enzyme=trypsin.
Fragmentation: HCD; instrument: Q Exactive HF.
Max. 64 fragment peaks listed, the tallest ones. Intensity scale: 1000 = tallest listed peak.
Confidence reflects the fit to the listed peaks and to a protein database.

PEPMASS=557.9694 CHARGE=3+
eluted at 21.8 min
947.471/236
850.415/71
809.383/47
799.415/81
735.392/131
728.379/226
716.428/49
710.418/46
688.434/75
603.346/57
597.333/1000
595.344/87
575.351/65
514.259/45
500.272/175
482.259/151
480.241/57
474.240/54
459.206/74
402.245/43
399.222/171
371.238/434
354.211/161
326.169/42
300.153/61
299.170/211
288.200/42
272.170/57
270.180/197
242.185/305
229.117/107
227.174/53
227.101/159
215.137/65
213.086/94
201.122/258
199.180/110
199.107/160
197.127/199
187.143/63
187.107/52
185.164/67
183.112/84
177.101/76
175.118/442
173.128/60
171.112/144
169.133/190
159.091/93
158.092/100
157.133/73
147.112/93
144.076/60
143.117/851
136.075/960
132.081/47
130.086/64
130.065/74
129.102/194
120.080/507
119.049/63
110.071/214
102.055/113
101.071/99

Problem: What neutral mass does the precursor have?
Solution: 1670.886 Da, found by subtracting 1.00728 from the m/z and multiplying the difference by 3.

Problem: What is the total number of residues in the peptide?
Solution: Residue count: 14.

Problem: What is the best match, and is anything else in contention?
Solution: {"(+57.02)-LVETLDAYIPEPVR": "90%"}

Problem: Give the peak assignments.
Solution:
m/z 102.055: immonium E
m/z 136.075: immonium Y
m/z 143.117: a1
m/z 158.092: y1-NH3
m/z 169.133: internal-PV-CO
m/z 171.112: b1
m/z 175.118: y1
m/z 187.143: internal-TL-CO
m/z 197.127: internal-PV
m/z 199.107: internal-PE-CO
m/z 201.122: internal-VE-CO
m/z 215.137: internal-TL
m/z 227.101: internal-PE
m/z 229.117: internal-VE
m/z 242.185: a2
m/z 270.180: b2
m/z 299.170: y5 2+
m/z 300.153: internal-LDA
m/z 326.169: internal-EPV
m/z 354.211: y3-NH3
m/z 371.238: y3
m/z 399.222: b3
m/z 459.206: internal-ETLD
m/z 482.259: b4-H2O
m/z 500.272: b4
m/z 595.344: b5-H2O
m/z 597.333: y5
m/z 710.418: y6
m/z 728.379: b6
m/z 799.415: b7

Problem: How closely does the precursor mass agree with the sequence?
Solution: The computed m/z is 557.9699; the error is therefore -0.9 ppm.

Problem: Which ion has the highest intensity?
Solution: m/z 597.333 corresponds to y5, i.e. the last 5 residues (PEPVR), charge 1+.

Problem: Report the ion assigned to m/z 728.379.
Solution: The ion b6 gives the peak at m/z 728.379; it corresponds to the first 6 residues (LVETLD), charge 1+.

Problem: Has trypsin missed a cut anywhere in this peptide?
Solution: It has none.